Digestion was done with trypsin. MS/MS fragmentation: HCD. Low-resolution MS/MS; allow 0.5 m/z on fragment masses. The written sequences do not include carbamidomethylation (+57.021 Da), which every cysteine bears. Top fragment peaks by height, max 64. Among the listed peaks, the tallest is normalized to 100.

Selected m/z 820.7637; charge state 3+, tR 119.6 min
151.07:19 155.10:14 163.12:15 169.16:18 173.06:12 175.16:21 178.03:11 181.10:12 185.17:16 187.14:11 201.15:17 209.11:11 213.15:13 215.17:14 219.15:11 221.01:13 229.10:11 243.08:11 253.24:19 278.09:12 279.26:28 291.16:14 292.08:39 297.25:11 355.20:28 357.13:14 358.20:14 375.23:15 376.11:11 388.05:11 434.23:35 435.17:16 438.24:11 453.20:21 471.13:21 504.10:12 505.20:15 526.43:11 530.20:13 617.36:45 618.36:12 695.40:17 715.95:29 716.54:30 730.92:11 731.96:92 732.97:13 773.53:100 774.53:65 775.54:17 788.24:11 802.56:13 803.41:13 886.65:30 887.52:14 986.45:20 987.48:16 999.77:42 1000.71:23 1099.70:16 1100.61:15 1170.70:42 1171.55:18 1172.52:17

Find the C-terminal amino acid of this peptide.
Arginine, R.

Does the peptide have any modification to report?
No.

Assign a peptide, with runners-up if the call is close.
YGAPPDQAADLAYQLLGVLESLR
Confidence: 0.99
Alternative assignments: n/a

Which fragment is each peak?
y1 at 175.16, b2 at 221.01, b3 at 292.08, y3 at 375.23, y5 at 617.36, y5+i at 618.36, y6 at 716.54, y7 at 773.53, y7+i at 774.53, b15^2 at 788.24, y8 at 886.65, y8+i at 887.52, b10 at 986.45, b10+i at 987.48, y9 at 999.77, y9+i at 1000.71, b11 at 1099.70, b12 at 1170.70, b12+i at 1171.55

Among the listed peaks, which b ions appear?
b2, b3, b10, b11, b12 and b15.

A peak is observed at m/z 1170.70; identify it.
The m/z 1170.70 peak is b12, meaning the first 12 residues (YGAPPDQAADLA), charge 1+.

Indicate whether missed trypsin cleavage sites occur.
No site was missed.